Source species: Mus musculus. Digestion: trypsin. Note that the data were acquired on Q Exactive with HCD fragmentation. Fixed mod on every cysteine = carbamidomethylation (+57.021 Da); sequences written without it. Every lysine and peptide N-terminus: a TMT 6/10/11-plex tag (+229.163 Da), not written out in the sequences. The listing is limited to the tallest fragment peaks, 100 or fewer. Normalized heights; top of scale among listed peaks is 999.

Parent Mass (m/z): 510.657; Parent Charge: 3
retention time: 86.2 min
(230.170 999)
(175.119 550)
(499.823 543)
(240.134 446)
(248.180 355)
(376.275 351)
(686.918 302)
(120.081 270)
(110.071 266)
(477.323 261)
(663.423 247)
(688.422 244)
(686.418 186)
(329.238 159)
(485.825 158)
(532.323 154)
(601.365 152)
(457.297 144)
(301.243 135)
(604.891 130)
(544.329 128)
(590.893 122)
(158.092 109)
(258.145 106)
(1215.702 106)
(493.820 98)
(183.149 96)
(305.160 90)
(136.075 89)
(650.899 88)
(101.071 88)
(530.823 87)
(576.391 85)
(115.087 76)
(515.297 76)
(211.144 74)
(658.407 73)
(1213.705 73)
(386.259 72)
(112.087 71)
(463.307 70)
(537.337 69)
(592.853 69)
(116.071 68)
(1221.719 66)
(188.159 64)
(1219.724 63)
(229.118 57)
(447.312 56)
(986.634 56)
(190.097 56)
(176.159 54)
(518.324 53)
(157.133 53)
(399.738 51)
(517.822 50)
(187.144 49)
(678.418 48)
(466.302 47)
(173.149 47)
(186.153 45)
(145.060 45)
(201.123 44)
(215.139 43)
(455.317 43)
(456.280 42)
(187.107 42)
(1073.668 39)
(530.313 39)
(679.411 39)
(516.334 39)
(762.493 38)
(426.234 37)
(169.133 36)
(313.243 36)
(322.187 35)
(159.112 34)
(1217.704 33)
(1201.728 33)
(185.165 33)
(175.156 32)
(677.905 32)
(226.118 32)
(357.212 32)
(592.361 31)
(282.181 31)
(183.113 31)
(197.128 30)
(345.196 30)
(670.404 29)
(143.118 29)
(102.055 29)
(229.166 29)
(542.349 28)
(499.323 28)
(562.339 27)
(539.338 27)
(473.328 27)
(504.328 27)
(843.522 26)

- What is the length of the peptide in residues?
  Its length is 9 residues.

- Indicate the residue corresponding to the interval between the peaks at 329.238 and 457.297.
  Delta = 128.059; match: glutamine (Q) (residue mass 128.059).

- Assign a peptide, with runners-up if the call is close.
    VQSPKPLFR	0.99

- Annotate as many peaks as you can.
  101.071 [imm. Q], 112.087 [imm. R-NH3], 120.081 [imm. F], 158.092 [y1-NH3], 175.119 [y1], 230.170 [intact tag], 301.243 [a1], 305.160 [y2-NH3], 322.187 [y2], 329.238 [b1], 457.297 [b2], 493.820 [y6²⁺], 499.823 [b5²⁺], 515.297 [y4-NH3], 516.334 [a3], 532.323 [y4], 537.337 [y7²⁺], 542.349 [SPK internal], 544.329 [b3], 592.361 [y8-H2O²⁺], 592.853 [y8-NH3²⁺], 601.365 [y8²⁺], 604.891 [b7²⁺], 670.404 [QSPK internal], 986.634 [y6], 1073.668 [y7], 1201.728 [y8]

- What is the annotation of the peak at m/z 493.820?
  m/z 493.820 = y6²⁺; the last 6 residues (PKPLFR), charge 2+.

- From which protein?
  Prenylcysteine oxidase 1-like (Pcyox1l, Q8C7K6), residues 397 to 405.